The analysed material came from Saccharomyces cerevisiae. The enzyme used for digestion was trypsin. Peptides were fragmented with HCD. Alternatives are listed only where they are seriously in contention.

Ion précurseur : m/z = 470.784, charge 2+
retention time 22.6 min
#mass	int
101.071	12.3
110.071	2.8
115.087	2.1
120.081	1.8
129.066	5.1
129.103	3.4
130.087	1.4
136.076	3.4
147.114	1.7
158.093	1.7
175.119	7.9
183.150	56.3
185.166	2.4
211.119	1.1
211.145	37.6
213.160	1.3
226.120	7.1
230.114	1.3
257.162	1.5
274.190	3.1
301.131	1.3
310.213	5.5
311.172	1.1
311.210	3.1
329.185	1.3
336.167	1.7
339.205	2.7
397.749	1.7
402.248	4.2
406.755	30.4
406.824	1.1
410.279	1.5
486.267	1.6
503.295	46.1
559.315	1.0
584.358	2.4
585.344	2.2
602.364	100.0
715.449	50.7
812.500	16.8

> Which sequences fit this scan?
1. GAPLVTQVR	high

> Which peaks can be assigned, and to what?
m/z 101.071: a2
m/z 129.066: b2
m/z 158.093: y1-NH3
m/z 175.119: y1
m/z 183.150: PL-CO internal
m/z 185.166: LV-CO internal
m/z 211.145: PL internal
m/z 213.160: LV internal
m/z 226.120: b3
m/z 230.114: TQ internal
m/z 257.162: y2-NH3
m/z 274.190: y2
m/z 310.213: PLV internal
m/z 311.172: VTQ-H2O internal
m/z 311.210: a4
m/z 329.185: VTQ internal
m/z 339.205: b4
m/z 397.749: y7-H2O^2+
m/z 402.248: y3
m/z 406.755: y7^2+
m/z 486.267: y4-NH3
m/z 503.295: y4
m/z 584.358: y5-H2O
m/z 602.364: y5
m/z 715.449: y6
m/z 812.500: y7

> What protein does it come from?
Large ribosomal subunit protein bL33m (MRPL39, P36533), residues 30 to 38.

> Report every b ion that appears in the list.
b2, b3 and b4.

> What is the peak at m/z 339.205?
The peak at m/z 339.205 is assigned to b4, which represents the first 4 residues (GAPL), charge 1+.